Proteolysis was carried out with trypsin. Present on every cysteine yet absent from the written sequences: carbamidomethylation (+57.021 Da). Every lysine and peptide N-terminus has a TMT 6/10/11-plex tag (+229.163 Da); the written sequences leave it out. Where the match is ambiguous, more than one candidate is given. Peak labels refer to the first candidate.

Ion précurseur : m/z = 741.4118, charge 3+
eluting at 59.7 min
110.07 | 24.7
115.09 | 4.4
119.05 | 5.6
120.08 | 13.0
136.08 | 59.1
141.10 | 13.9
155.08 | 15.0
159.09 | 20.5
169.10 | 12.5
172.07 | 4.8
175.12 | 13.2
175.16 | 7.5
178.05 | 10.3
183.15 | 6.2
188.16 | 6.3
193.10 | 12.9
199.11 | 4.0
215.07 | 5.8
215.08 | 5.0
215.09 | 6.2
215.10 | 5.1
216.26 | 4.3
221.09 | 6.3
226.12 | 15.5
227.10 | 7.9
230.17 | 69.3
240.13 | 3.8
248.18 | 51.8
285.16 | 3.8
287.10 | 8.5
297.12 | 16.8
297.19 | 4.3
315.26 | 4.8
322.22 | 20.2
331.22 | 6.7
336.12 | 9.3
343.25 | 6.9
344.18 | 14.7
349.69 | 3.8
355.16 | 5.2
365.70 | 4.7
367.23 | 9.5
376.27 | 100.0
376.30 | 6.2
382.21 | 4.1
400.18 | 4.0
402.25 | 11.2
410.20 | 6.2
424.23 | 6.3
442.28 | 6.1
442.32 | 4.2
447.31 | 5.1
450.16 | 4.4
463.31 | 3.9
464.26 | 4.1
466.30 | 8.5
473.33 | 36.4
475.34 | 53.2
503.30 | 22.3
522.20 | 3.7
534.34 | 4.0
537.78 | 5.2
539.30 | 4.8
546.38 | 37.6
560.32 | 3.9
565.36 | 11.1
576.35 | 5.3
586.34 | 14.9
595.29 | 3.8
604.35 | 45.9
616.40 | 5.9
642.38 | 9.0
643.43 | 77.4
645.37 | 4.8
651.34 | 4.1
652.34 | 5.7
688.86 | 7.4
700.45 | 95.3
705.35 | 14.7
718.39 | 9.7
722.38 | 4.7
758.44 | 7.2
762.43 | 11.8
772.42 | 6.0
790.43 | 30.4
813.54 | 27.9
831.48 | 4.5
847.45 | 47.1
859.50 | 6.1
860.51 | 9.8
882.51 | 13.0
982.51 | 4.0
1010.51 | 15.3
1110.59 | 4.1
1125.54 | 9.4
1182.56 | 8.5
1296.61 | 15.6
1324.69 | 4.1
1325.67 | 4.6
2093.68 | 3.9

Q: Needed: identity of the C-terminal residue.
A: K (lysine).

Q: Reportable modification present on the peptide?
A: Yes, it bears deamidation on N8.

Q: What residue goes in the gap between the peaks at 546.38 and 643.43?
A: Measured gap 97.05 versus residue mass 97.05: a match to proline (P).

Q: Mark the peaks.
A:
ion	m/z
y1	376.27
y2	475.34
y3	546.38
y4	643.43
y4 2+	322.22
y5	700.45
y6	813.54
b1	331.22
b2	402.25
b3	503.30
b4	604.35
b5	790.43
b6	847.45
b7	1010.51
b8	1125.54
b9	1182.56
b10	1296.61
b4-H2O	586.34
b5-H2O	772.42
a4	576.35
a5	762.43
a7	982.51
internal PA-CO	141.10
internal GP	155.08
internal PA	169.10
internal GN	172.07
internal GY-CO	193.10
internal GY	221.09
internal GPA	226.12
internal GNL	285.16
internal N(+0.98)GN	287.10
internal GYN(+0.98)	336.12
internal N(+0.98)GNL	400.18
internal YN(+0.98)GN	450.16
internal WGYN(+0.98)	522.20
imm(Y)	136.08
imm(W)	159.09
tag ion	230.17

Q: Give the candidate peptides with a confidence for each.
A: TATTWGYN(+0.98)GNLLGPAVK (confidence 99%)

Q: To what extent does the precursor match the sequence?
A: Theoretical m/z 741.4122; mass error -0.6 ppm.